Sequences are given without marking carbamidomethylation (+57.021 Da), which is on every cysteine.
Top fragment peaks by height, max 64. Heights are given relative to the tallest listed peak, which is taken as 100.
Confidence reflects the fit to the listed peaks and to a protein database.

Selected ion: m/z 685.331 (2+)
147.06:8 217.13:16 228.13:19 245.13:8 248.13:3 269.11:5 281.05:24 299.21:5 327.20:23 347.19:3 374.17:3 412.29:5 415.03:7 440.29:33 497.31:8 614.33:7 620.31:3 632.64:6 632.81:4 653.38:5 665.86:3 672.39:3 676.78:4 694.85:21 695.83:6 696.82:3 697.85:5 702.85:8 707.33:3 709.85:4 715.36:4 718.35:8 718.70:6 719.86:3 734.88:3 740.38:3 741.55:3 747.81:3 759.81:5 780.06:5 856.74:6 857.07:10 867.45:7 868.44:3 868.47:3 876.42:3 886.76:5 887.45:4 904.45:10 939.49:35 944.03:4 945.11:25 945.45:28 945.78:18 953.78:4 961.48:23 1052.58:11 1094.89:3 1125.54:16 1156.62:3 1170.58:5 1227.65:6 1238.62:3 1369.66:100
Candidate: MLEEYSLEDLK (good)
Modifications: none
Intensity explained: 24%
Protein match: Metalloendopeptidase (CSP5_0149, A0A1N5SAY5)
Location: 291-301
Organism: Cuniculiplasma divulgatum
Precursor neutral mass: 1368.647 Da
Order taken from the database: Y5-K11
Assigned peaks:
ion	m/z
prec+	1369.66
y(9)+	1125.54
a(2)+	217.13
b(2)+	245.13
y(7)+	867.45
y(10)+	1238.62
b(3)+	374.17

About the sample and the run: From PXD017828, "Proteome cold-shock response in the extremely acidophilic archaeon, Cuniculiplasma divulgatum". The sample was obtained from Cuniculiplasma divulgatum. Sample details: strain: S5 (JCM 30642T); material: cells; medium: modified DSMZ medium 88. Proteins were digested with trypsin.